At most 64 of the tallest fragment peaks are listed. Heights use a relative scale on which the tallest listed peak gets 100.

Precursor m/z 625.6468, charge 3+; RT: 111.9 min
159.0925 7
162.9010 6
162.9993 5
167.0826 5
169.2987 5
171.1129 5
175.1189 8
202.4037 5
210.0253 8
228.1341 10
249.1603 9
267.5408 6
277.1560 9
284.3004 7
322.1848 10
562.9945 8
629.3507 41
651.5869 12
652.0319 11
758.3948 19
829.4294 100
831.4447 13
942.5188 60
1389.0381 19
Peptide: IGGMQMDTVLAEGLHFR, confident, 99%
Formula: C81H131N23O24S2; Error: +0.4 ppm; Backbone bonds with an ion: 8 of 16; Precursor neutral mass: 1873.919 Da; Residues the ladder does not order: I1-G2, M4-V9, G13-H15
Interpreted peaks:
- b2, 171.1129
- y1, 175.1189
- b3, 228.1341
- y2, 322.1848
- y5, 629.3507
- y6, 758.3948
- y7, 829.4294
- y8, 942.5188

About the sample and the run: Experimental condition: organism: Carassius carassius. Cleaved with trypsin. The instrument was Q Exactive.